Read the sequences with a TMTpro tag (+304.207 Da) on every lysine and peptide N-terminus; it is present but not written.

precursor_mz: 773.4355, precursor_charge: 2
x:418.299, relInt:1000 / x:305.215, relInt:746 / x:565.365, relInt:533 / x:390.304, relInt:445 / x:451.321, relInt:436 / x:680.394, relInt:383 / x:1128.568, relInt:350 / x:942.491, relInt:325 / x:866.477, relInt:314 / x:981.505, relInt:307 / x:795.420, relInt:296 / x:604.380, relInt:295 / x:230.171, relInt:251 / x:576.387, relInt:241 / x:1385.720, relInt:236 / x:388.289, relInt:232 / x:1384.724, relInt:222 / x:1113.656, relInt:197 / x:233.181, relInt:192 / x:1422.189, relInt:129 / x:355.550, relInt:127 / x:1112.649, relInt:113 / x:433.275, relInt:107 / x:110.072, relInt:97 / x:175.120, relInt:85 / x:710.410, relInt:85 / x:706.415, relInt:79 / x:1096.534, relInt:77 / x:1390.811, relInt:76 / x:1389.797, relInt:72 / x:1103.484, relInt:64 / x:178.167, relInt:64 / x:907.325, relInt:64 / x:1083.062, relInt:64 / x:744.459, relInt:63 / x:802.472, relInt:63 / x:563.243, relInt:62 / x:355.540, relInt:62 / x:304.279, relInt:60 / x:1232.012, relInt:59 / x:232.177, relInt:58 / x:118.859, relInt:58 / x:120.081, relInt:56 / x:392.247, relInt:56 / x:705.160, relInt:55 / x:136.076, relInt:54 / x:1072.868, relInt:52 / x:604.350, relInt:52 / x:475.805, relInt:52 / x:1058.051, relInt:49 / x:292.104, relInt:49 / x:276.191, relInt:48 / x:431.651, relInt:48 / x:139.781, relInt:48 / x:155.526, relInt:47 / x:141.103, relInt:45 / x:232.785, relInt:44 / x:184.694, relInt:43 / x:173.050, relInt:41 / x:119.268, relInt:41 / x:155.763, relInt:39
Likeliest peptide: LWFDDNK
Certainty: 0.99
Modified residues: only the fixed ones
Chemical formula: C60[13C]14H110N12[15N]4O19
Calculated mass: 1544.8484 Da
Precursor mass error: +5.2 ppm
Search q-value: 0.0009
From protein: Tetraspanin-9 (Tspan9, Q8BJU2)
Position in protein: 196-202
Organism: Mus musculus
Measured neutral mass: 1544.856 Da
Explained peaks:
ion	m/z
y1	451.321
y2	565.365
y3	680.394
y4	795.420
y5	942.491
y6	1128.568
b1	418.299
b2	604.380
b4	866.477
b5	981.505
a1	390.304
a2	576.387
F immonium	120.081
whole tag	305.215

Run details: The sample analysed here came from Mus musculus. Tissue fractions run on short SDS gels, in-gel trypsin digestion, 18-plex TMT labeling, pooling, basic pH reverse phase fractionation; nano C18 90 min gradient, Q Exactive HF data-dependent HCD MS/MS. Conditions of this sample: run type: fraction series; material: white adipose tissue; fraction: basic pH reverse phase fraction 40. The peptides come from proteins digested with trypsin. The instrument was Q Exactive HF, and the fragmentation method was HCD.